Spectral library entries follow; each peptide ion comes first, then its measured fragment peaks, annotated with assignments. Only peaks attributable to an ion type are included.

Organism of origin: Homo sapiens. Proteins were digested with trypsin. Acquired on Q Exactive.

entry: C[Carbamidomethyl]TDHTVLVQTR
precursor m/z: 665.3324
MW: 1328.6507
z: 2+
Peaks
175.119 [2%] y1
234.090 [1%] a2
262.085 [2%] b2
338.182 [3%] int(HTV)
359.101 [1%] b3-H2O
377.112 [1%] b3
404.221 [2%] y3
477.279 [5%] y8++
486.173 [2%] a4
503.293 [8%] y4
514.169 [4%] b4
597.201 [1%] b5-H2O
615.222 [3%] b5
616.375 [12%] y5
714.274 [1%] b6
715.441 [17%] y6
816.487 [28%] y7
827.377 [1%] b7
935.540 [5%] y8-H2O
953.554 [5%] y8
1329.653 [100%] parent
//
Match confidence: 99%

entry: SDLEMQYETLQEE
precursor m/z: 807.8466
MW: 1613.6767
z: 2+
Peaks
148.060 [55%] y1
259.091 [100%] y2-H2O
277.103 [21%] y2
316.150 [45%] b3
387.149 [58%] y3-H2O
405.159 [21%] y3
445.192 [50%] b4
576.233 [16%] b5
704.289 [12%] b6
//
Match confidence: 99%

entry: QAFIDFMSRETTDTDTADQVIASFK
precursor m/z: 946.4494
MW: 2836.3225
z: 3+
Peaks
147.113 [9%] y1
172.108 [22%] a2
182.092 [18%] b2-H2O
200.102 [29%] b2
294.180 [14%] y2
329.159 [10%] b3-H2O
330.142 [17%] b3-NH3
347.170 [48%] b3
376.186 [15%] int(FID)
381.212 [32%] y3
443.226 [13%] b4-NH3
452.249 [49%] y4
557.268 [14%] b5-H2O
558.256 [31%] b5-NH3
565.332 [35%] y5
664.403 [16%] y6
705.327 [11%] b6-NH3
762.844 [13%] b13-H2O++
763.335 [8%] b13-NH3++
792.465 [26%] y7
798.384 [8%] y15-NH3++
907.495 [39%] y8
921.406 [8%] b16-H2O++
978.523 [36%] y9
1014.444 [13%] b18-H2O++
1078.449 [9%] b19-H2O++
1079.579 [26%] y10
1189.540 [94%] y21++
1194.590 [17%] y11
1295.640 [29%] y12
1310.599 [10%] y23-H2O++
1319.626 [30%] y23++
1410.660 [17%] y13
1511.717 [10%] y14
1525.672 [10%] b13-NH3
1740.758 [13%] b15-H2O
1984.946 [34%] y18
2097.964 [13%] y19-H2O
2115.988 [42%] y19
2263.049 [100%] y20
2360.063 [38%] y21-H2O
2491.155 [95%] y22
2709.279 [17%] y24
//
Match confidence: 99%